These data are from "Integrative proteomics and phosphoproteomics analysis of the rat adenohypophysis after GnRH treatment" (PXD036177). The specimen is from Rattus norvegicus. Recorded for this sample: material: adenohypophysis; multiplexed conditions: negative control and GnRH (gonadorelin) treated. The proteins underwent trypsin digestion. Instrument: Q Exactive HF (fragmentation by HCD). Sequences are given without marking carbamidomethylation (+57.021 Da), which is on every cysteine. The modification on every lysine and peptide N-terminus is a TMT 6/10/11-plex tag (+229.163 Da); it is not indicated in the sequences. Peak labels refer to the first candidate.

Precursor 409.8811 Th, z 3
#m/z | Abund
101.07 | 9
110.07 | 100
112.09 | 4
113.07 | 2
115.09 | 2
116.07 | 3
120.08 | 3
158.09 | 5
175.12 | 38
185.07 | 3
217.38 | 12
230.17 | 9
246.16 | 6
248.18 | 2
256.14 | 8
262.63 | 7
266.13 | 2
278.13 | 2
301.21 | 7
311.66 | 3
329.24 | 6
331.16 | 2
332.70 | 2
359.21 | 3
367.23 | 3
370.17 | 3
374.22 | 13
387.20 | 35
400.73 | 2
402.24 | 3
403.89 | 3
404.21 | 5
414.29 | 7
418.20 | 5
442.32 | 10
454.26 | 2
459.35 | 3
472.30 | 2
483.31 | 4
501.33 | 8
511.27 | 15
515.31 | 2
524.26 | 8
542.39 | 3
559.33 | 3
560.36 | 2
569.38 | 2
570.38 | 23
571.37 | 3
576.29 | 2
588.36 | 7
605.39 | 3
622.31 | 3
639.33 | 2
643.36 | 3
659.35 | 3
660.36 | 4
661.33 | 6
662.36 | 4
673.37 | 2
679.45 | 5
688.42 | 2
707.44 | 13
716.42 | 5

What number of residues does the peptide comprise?
8 residues long.

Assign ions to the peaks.
175.12 is y1 | 418.20 is y3 | 278.13 is y4 2+ | 359.21 is b1 | 472.30 is b2 | 559.33 is b3 | 673.37 is b4 | 158.09 is y1-NH3 | 110.07 is imm H | 112.09 is imm R-NH3 | 230.17 is intact tag

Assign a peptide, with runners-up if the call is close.
ELSNHNER (99%)
Further peaks fit a co-eluting peptide: ALSSQHQAR, charge 3, m/z 409.57; its peaks: 246.16 is y2 | 374.22 is y3 | 414.29 is b2 | 501.33 is b3 | 511.27 is y4 | 588.36 is b4 | 639.33 is y5 | 716.42 is b5